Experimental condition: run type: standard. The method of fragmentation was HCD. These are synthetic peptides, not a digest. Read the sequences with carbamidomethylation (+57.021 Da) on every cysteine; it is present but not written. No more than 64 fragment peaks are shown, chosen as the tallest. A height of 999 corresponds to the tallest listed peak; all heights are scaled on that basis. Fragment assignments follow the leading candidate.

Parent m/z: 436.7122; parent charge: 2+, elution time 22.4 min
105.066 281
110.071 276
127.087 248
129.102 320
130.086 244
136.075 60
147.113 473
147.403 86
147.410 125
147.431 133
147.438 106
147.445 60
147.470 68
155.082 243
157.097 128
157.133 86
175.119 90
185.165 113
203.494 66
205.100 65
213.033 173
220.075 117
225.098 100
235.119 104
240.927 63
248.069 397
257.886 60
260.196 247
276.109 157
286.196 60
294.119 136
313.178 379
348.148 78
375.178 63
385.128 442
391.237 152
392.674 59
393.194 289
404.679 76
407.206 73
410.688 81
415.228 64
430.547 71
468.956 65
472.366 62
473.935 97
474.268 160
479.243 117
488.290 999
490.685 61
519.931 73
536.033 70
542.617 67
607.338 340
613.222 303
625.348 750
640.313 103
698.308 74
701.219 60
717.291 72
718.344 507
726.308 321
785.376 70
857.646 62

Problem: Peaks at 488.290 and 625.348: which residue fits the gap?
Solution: The residue mass of histidine (H) is 137.059, which matches the gap of 137.058.

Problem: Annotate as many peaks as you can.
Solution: y1 +K at 147.113 | y2 +I at 260.196 | y3 +M at 391.237 | y4 +P at 488.290 | y5 +H at 625.348 | y5++ at 313.178 | y6 +C at 785.376 | y6++ at 393.194 | b2 +SC at 248.069 | b3 +H at 385.128 | b5 +PM at 613.222 | b6 +I at 726.308 | y1-H2O at 129.102 | y1-NH3 at 130.086 | a2 at 220.075 | a6 at 698.308 | int HP at 235.119 | int HPMI at 479.243 | H immonium at 110.071

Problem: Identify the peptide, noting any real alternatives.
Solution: SCHPMIK
Match confidence: very likely, 90%

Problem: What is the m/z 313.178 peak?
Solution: mz=313.178; ion=y5++; description=the last 5 residues (HPMIK), charge 2+

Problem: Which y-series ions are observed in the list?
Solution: y1, y2, y3, y4, y5 and y6.

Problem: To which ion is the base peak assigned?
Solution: At m/z 488.290: y4, corresponding to the last 4 residues (PMIK), charge 1+.